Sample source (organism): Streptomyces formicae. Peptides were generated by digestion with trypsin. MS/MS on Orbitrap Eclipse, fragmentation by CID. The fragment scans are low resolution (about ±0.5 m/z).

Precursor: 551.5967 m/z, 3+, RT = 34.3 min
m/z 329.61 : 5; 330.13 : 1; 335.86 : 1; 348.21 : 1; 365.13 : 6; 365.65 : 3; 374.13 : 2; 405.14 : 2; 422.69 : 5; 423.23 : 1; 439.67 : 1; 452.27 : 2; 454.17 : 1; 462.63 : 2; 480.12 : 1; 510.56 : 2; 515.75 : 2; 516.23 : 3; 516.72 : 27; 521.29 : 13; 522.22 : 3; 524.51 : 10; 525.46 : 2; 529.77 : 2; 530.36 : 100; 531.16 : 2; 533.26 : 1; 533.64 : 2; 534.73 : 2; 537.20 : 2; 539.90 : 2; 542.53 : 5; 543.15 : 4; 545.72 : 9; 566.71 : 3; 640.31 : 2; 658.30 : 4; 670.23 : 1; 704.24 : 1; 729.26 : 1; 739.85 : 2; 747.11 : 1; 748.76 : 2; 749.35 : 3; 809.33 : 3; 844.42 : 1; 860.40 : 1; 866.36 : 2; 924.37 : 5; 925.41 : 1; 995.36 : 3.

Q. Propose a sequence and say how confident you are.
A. [+304.2071]-M[+15.9949]AGNDDAHFQAR (confidence 99%)

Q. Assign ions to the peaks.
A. y5 2+ at 329.61, y6 2+ at 365.13, y3 at 374.13, y7 2+ at 422.69, y4 at 521.29, y4 13C at 522.22, precursor-H2O 3+ at 545.72, b8 2+ at 566.71, y5 at 658.30, b11 2+ at 739.85, b5 at 809.33, b6 at 924.37, b6 13C at 925.41, b7 at 995.36

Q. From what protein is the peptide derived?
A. Superoxide dismutase, Ni (KY5_5396c, A0A291QFZ9), residues 42 to 53.

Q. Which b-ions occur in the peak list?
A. b5, b6, b7, b8 and b11.

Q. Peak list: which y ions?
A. y3, y4, y5, y6 and y7.